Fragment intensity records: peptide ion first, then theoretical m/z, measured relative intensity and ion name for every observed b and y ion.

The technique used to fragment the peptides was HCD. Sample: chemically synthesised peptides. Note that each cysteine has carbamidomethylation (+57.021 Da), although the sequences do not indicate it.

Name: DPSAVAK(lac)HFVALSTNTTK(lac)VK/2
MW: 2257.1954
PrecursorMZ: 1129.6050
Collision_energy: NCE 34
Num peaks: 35
147.113 24 y1
213.087 9 b2
246.181 27 y2
300.119 18 b3
371.156 48 b4
446.297 52 y3
470.225 67 b5
541.262 72 b6
547.345 26 y4
648.393 16 y5
698.367 10 b13++
741.378 74 b7
759.420 30 y13++
762.436 15 y6
859.478 15 y14++
863.483 27 y7
878.437 47 b8
944.531 15 y16++
950.515 71 y8
980.049 13 y17++
1023.565 8 y18++
1025.505 64 b9
1063.599 48 y9
1072.092 61 y19++
1124.573 52 b10
1134.636 96 y10
1195.611 46 b11
1233.705 78 y11
1308.695 49 b12
1380.773 80 y12
1517.832 100 y13
1610.817 12 b15
1717.948 15 y14
1788.985 39 y15
1812.913 12 b17

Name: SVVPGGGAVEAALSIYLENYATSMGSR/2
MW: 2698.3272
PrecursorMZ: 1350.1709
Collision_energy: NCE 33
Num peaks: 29
175.119 18 y1
187.108 46 b2
262.151 3 y2
286.176 6 b3
319.172 17 y3
383.229 2 b4
450.213 11 y4
537.245 21 y5
554.293 2 b7
625.330 9 b8
638.293 27 y6
709.330 31 y7
724.399 4 b9
853.441 2 b10
872.393 21 y8
924.479 3 b11
986.436 52 y9
995.516 4 b12
1108.600 1 b13
1115.479 45 y10
1207.586 1 y24++
1228.563 45 y11
1391.626 100 y12
1504.710 38 y13
1591.742 88 y14
1704.826 40 y15
1775.863 31 y16
1846.900 27 y17
1975.943 23 y18

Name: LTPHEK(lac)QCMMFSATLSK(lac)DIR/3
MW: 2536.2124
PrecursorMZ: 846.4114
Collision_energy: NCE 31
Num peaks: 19
175.119 100 y1
215.139 29 b2
288.203 45 y2
302.177 9 y4++
533.753 3 b8++
578.293 12 b5
603.346 7 y4
605.327 13 y10++
670.848 2 y11++
690.378 74 y5
738.328 5 b11++
778.409 14 b6
803.462 60 y6
816.383 17 y13++
904.510 50 y7
975.547 40 y8
1062.579 80 y9
1182.058 4 b19++
1209.647 18 y10

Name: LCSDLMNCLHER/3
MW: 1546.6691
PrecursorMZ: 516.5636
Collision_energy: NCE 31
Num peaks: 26
175.119 72 y1
221.114 13 y3++
274.122 62 b2
277.656 1 y4++
304.162 56 y2
357.671 6 y5++
361.154 9 b3
414.693 20 y6++
441.220 74 y3
476.181 16 b4
536.755 32 y8++
554.305 43 y4
589.265 4 b5
594.268 25 y9++
622.765 1 b10++
637.784 47 y10++
714.335 58 y5
717.800 38 y11++
720.305 1 b6
828.378 100 y6
834.348 1 b7
959.419 88 y7
994.379 3 b8
1072.503 15 y8
1187.530 10 y9
1274.562 1 y10